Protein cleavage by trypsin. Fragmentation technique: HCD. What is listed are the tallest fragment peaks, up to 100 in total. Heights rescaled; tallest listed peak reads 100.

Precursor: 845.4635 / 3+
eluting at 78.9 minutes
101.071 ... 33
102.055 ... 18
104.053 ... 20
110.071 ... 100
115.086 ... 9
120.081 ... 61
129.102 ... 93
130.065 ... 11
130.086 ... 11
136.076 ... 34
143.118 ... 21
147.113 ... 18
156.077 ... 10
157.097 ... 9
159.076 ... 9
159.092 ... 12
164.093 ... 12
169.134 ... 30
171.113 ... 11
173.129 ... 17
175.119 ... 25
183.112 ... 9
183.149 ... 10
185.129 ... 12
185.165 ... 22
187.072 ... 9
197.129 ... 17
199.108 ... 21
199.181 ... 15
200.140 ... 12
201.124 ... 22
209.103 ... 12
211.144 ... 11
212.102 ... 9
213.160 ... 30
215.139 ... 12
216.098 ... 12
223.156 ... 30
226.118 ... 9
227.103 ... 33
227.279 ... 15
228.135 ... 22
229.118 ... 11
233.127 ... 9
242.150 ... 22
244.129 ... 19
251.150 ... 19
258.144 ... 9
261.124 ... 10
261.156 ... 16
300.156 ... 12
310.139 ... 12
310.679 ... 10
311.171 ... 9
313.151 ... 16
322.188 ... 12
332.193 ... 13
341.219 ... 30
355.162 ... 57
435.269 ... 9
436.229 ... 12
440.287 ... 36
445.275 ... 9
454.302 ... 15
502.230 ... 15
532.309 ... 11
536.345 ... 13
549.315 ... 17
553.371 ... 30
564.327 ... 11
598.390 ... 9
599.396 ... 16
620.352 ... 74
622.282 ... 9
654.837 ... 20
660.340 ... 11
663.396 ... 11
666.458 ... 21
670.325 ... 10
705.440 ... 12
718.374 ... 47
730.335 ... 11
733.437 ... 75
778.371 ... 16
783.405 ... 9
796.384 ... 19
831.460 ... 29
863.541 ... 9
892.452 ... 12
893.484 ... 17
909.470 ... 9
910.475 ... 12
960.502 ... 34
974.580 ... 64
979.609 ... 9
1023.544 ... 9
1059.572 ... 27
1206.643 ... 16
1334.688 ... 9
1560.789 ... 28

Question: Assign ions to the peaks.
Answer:
101.07 → imm(Q)
102.06 → imm(E)
110.07 → imm(H)
120.08 → imm(F)
129.10 → y1-H2O
130.09 → y1-NH3
147.11 → y1
209.10 → b2
244.13 → y2-NH3
258.14 → y5-NH3²⁺
261.16 → y2
300.16 → internal EIG
310.68 → b6²⁺
322.19 → b3
332.19 → y3
341.22 → internal LLN
355.16 → internal QPE
435.27 → b4
445.28 → y4
502.23 → internal PEQF
532.31 → y5
549.32 → b5
620.35 → b6
705.44 → a7
718.37 → y7
733.44 → b7
831.46 → y8
960.50 → y9
974.58 → b9
1059.57 → y10
1206.64 → y11
1334.69 → y12
1560.79 → y14

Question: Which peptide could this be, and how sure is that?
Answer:
#1 HALLNAILQPEQFVEIGESLANK - 99%

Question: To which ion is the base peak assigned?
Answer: The peak at m/z 110.071 is imm(H): the immonium ion of histidine.

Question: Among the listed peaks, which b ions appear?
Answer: b2, b3, b4, b5, b6, b7 and b9.

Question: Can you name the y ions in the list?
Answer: y1, y2, y3, y4, y5, y7, y8, y9, y10, y11, y12 and y14.

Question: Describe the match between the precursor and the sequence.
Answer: The error is +5.8 ppm relative to the theoretical m/z of 845.4586.